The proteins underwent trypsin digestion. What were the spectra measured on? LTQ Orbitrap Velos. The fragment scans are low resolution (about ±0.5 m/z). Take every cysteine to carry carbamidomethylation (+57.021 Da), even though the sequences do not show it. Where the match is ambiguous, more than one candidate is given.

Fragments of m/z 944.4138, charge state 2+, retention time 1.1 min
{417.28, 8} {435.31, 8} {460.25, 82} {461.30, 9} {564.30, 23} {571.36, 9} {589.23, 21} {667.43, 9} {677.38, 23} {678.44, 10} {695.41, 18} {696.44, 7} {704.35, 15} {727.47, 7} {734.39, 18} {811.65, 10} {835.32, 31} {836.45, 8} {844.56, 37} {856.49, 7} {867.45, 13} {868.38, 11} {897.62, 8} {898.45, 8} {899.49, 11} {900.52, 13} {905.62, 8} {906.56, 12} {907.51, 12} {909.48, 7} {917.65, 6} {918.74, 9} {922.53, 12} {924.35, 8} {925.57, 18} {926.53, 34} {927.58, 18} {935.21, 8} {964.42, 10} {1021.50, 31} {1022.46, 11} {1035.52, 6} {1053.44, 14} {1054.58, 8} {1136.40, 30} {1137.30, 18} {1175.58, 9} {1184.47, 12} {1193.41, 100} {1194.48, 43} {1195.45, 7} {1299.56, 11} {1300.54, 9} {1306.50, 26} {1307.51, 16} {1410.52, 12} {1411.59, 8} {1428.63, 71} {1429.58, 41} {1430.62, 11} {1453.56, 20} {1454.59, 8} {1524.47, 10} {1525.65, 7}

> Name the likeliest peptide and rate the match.
TVYAFLGDGEMDEPESK
Estimated probability: 99%
Competing matches: n/a

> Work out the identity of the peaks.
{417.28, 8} [b4-H2O] {435.31, 8} [b4] {460.25, 82} [y4] {461.30, 9} [y4 isotope] {564.30, 23} [b5-H2O] {571.36, 9} [?] {589.23, 21} [y5] {667.43, 9} [a6] {677.38, 23} [b6-H2O] {678.44, 10} [b6-H2O isotope] {695.41, 18} [b6] {696.44, 7} [b6 isotope] {704.35, 15} [y6] {727.47, 7} [y13++] {734.39, 18} [b7-H2O] {811.65, 10} [?] {835.32, 31} [y7] {836.45, 8} [y7 isotope] {844.56, 37} [y15++] {856.49, 7} [?] {867.45, 13} [b8] {868.38, 11} [?] {897.62, 8} [?] {898.45, 8} [?] {899.49, 11} [?] {900.52, 13} [?] {905.62, 8} [?] {906.56, 12} [?] {907.51, 12} [?] {909.48, 7} [?] {917.65, 6} [?] {918.74, 9} [?] {922.53, 12} [?] {924.35, 8} [b9] {925.57, 18} [?] {926.53, 34} [?] {927.58, 18} [?] {935.21, 8} [precursor-H2O++] {964.42, 10} [y8] {1021.50, 31} [y9] {1022.46, 11} [y9 isotope] {1035.52, 6} [b10-H2O] {1053.44, 14} [b10] {1054.58, 8} [b10 isotope] {1136.40, 30} [y10] {1137.30, 18} [y10 isotope] {1175.58, 9} [?] {1184.47, 12} [b11] {1193.41, 100} [y11] {1194.48, 43} [y11 isotope] {1195.45, 7} [?] {1299.56, 11} [b12] {1300.54, 9} [b12 isotope] {1306.50, 26} [y12] {1307.51, 16} [y12 isotope] {1410.52, 12} [b13-H2O] {1411.59, 8} [b13-H2O isotope] {1428.63, 71} [b13] {1429.58, 41} [b13 isotope] {1430.62, 11} [?] {1453.56, 20} [y13] {1454.59, 8} [y13 isotope] {1524.47, 10} [?] {1525.65, 7} [b14]

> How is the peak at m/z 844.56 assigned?
The signal at m/z 844.56 is annotated y15++: the last 15 residues (YAFLGDGEMDEPESK), charge 2+.

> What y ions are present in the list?
y4, y5, y6, y7, y8, y9, y10, y11, y12, y13 and y15.

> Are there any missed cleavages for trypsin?
Missed sites: 0.